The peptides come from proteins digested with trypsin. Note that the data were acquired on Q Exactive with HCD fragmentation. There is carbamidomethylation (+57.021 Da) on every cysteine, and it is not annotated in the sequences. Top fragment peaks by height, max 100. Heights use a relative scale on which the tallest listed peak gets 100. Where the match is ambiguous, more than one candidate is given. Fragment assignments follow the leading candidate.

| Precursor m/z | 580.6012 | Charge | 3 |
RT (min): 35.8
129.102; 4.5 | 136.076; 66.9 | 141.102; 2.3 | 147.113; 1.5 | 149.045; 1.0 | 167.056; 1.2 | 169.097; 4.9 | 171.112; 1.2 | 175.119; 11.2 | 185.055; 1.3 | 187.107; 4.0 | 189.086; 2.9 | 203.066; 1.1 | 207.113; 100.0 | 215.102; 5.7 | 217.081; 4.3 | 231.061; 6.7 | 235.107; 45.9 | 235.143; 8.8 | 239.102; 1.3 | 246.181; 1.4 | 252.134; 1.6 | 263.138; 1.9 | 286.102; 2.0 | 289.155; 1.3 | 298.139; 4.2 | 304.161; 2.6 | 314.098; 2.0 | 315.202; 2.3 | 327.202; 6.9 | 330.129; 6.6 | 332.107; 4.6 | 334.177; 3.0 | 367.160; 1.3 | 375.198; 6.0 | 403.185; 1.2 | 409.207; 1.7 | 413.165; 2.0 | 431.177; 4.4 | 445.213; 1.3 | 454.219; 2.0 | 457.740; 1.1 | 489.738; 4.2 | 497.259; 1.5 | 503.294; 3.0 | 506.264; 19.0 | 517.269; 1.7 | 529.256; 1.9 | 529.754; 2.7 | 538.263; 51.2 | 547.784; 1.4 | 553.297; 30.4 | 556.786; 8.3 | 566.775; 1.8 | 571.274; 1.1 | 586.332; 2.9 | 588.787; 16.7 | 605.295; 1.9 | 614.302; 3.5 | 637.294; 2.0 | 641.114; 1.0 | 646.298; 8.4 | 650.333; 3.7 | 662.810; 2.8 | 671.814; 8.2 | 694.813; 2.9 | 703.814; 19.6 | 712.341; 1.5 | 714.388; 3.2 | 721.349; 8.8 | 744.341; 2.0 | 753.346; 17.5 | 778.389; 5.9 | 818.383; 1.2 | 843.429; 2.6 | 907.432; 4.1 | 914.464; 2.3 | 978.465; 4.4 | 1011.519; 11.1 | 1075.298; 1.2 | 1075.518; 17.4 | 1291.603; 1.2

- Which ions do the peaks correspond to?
  136.076 → imm. Y
141.102 → internal PA-CO
169.097 → internal PA
175.119 → y1
187.107 → internal VD-CO
189.086 → internal DT-CO
203.066 → internal DD-CO
207.113 → a2
215.102 → internal VD
217.081 → internal DT
231.061 → internal DD
235.107 → b2
235.143 → internal YV-CO
263.138 → internal YV
298.139 → internal PAE
304.161 → y2
314.098 → internal DDT-H2O
330.129 → internal VDD
332.107 → internal DDT
334.177 → b3
375.198 → y3
431.177 → internal VDDT
445.213 → y7-H2O²⁺
454.219 → y7²⁺
457.740 → y8-CH4SO²⁺
489.738 → y8²⁺
503.294 → y4
506.264 → y9-CH4SO²⁺
529.256 → y9-H2O²⁺
529.754 → y9-NH3²⁺
538.263 → y9²⁺
556.786 → y10-CH4SO²⁺
586.332 → y5-CH4SO
588.787 → y10²⁺
614.302 → y11-CH4SO²⁺
637.294 → y11-H2O²⁺
646.298 → y11²⁺
650.333 → y5
671.814 → y12-CH4SO²⁺
694.813 → y12-H2O²⁺
703.814 → y12²⁺
714.388 → y6-CH4SO
721.349 → y13-CH4SO²⁺
744.341 → y13-H2O²⁺
753.346 → y13²⁺
778.389 → y6
843.429 → y7-CH4SO
907.432 → y7
914.464 → y8-CH4SO
978.465 → y8
1011.519 → y9-CH4SO
1075.518 → y9
1291.603 → y11

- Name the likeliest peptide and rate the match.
  AYVDDTPAEQM(+15.99)KAER
Estimated probability: 0.99

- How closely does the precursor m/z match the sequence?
  By calculation the m/z is 580.6017, which means an error of -0.8 ppm.

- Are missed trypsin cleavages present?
  No cut occurred after K12, so the count is 1.